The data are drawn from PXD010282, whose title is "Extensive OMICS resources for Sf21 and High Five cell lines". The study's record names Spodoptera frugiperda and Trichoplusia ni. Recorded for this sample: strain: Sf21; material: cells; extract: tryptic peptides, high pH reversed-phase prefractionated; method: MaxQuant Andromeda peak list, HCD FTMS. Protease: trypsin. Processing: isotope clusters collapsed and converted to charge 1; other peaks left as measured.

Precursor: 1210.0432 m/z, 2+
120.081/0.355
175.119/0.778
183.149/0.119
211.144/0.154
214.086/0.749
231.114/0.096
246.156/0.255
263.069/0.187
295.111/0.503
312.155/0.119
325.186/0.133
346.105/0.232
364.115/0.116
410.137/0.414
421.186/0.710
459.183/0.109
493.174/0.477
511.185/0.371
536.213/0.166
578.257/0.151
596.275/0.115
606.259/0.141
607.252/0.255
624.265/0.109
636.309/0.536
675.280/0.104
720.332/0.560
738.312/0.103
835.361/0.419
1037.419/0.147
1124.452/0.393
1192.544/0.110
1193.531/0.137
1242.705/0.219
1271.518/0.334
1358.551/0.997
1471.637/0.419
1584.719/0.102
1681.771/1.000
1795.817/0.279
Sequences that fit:
* FM[+15.9949]DTINPLLSFSSDDIADMDR 99%
Formula: C103H159N25O38S2; Monoisotopic mass: 2418.0719 Da; Precursor mass error: -0.0 ppm; Explained intensity: 80%; Bond coverage: 17 of 20; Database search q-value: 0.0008; Observed mass: 2418.072 Da; Order not shown by the fragments: F1-M2, S13-D14, M19-D20
Annotation:
F immonium	120.081
y1	175.119
int(PL-CO)	183.149
int(PL)	211.144
b2-CH4SO	231.114
int(M[+15.9949]D)	263.069
b2	295.111
int(INP)	325.186
int(M[+15.9949]DT-H2O)	346.105
int(M[+15.9949]DT)	364.115
b3	410.137
y3	421.186
b4-H2O	493.174
b4	511.185
y4	536.213
a5	596.275
b5-H2O	606.259
y5	607.252
b5	624.265
y6	720.332
b6	738.312
b7	835.361
y9	1037.419
y10	1124.452
y11	1271.518
y12	1358.551
y13	1471.637
b14	1584.719
y15	1681.771
y16	1795.817